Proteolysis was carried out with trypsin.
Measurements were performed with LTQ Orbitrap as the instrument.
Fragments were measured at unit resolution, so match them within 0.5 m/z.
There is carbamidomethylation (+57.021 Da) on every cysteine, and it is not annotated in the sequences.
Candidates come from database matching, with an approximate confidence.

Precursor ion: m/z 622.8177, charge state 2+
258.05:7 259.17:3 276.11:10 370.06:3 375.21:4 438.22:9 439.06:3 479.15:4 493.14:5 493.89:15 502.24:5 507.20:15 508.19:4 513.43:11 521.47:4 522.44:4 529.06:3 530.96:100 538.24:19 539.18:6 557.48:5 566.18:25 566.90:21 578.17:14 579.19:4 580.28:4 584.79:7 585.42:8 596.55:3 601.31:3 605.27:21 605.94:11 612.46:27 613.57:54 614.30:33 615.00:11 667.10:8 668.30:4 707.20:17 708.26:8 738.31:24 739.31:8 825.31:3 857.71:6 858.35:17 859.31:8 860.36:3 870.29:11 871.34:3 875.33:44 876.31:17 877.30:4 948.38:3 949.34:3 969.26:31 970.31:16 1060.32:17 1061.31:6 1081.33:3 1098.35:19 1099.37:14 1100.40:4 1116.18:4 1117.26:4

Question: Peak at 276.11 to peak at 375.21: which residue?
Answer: The two peaks differ by 99.10; this matches valine (V), residue mass 99.07.

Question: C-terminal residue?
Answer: Lysine (K).

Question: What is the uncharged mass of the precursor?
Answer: From (m/z − 1.00728) × 2 we get 1243.621 Da.

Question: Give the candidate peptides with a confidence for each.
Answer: LAGQHAEYVEK
P(correct): 0.99

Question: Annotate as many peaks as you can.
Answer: 276.11 = y2, 375.21 = y3, 538.24 = y4, 667.10 = y5, 738.31 = y6, 875.33 = y7, 438.22 = y7++, 502.24 = y8++, 1060.32 = y9, 530.96 = y9++, 566.18 = y10++, 370.06 = b4, 507.20 = b5, 578.17 = b6, 707.20 = b7, 870.29 = b8, 969.26 = b9, 1098.35 = b10, 258.05 = y2-H2O, 858.35 = y7-NH3, 1081.33 = b10-NH3, 479.15 = a5, 613.57 = precursor-H2O++, 508.19 = b5 13C, 539.18 = y4 13C, 579.19 = b6 13C, 708.26 = b7 13C, 739.31 = y6 13C, 859.31 = y7-NH3 13C, 871.34 = b8 13C, 876.31 = y7 13C, 970.31 = b9 13C, 1061.31 = y9 13C, 1099.37 = b10 13C

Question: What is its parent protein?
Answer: C-type cytochrome (GJQ57_21805, A0A7X2HRK2, Ralstonia pickettii), residues 71 to 81 (other genes whose proteins hold it: 1).

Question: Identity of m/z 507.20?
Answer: The annotation at m/z 507.20 is b5, which stands for the first 5 residues (LAGQH), charge 1+.

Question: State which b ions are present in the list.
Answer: b4, b5, b6, b7, b8, b9 and b10.

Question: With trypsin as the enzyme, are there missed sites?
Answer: The peptide contains none.